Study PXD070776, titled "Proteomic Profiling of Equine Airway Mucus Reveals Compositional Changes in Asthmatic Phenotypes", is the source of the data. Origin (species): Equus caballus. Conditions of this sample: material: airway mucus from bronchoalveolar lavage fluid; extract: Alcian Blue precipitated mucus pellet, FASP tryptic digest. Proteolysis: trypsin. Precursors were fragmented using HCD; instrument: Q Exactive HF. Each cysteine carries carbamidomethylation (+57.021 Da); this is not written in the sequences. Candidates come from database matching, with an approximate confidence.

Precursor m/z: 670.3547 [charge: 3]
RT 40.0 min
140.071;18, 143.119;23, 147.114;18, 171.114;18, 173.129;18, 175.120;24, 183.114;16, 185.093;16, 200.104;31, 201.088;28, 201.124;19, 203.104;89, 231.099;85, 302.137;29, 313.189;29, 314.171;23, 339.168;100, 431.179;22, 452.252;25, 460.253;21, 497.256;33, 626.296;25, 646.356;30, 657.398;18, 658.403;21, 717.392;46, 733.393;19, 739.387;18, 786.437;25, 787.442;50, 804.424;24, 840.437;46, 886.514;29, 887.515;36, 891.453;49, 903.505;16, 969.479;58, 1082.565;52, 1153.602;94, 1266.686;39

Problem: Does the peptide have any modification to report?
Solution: No, nothing to report.

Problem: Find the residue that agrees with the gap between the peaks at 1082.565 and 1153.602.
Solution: With a residue mass of 71.037, alanine (A) matches the gap of 71.037.

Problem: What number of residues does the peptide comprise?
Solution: Residue count: 18.

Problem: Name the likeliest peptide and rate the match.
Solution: TEAEIAQIALETLEGHQR, 99%

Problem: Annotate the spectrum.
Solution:
- 1153.60: y10
- 203.10: a2
- 231.10: b2
- 969.48: y8
- 1082.57: y9
- 840.44: y7
- 1266.69: y11
- 497.26: y4
- 200.10: AQ internal
- 313.19: IAQ internal
- 302.14: b3
- 201.09: EA internal
- 175.12: y1
- 314.17: AEI internal
- 431.18: b4
- 733.39: y13++
- 739.39: y6

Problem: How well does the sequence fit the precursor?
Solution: The m/z should be 670.3481 in theory, so the error is +9.8 ppm.

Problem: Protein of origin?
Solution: Flotillin (FLOT1, F6Z0M9), residues 92 to 109.

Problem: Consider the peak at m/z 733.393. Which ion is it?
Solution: Ion y13++ is the peak at m/z 733.393: the last 13 residues (AQIALETLEGHQR), charge 2+.

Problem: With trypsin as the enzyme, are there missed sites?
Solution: No.